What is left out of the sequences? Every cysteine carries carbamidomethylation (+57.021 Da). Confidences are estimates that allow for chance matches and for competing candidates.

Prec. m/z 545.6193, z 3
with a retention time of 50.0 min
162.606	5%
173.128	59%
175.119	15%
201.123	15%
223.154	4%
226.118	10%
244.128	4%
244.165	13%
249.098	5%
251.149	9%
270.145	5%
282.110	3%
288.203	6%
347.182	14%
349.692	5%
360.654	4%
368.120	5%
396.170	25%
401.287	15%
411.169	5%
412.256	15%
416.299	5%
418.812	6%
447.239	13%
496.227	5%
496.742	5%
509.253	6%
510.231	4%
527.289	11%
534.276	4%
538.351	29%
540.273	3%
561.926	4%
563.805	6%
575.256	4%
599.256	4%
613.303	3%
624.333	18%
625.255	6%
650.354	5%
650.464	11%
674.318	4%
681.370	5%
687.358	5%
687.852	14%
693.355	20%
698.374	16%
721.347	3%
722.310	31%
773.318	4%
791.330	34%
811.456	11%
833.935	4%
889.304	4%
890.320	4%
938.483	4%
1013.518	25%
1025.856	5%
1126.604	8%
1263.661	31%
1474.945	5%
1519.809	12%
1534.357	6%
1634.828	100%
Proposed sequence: DKQHLSDLCHLIR
How sure: confident
Modifications: only the fixed ones
Chemical formula: C69H115N23O21S
Theoretical neutral mass: 1633.8359 Da
Mass error: +0.1 ppm
Explained intensity: 30%
Cleavages seen: 11 of 12
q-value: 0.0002
Neutral mass: 1633.836 Da
Peaks accounted for: 1263.661 y10 | 538.351 y4 | 1013.518 y8 | 698.374 y5 | 401.287 y3 | 175.119 y1 | 687.852 y11-NH3^2 | 1519.809 y12 | 811.456 y6 | 226.118 b2-H2O | 1126.604 y9 | 563.805 y9^2 | 288.203 y2 | 509.253 b4 | 349.692 y5^2 | 687.358 y11-H2O^2 | 244.128 b2 | 674.318 b11^2

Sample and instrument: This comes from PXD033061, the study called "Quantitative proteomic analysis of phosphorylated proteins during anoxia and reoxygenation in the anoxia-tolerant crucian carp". Sample organism: Carassius carassius. Sample conditions: material: brain; extract: phosphopeptides (TiO2 enrichment). Digest: trypsin. Measured on Q Exactive.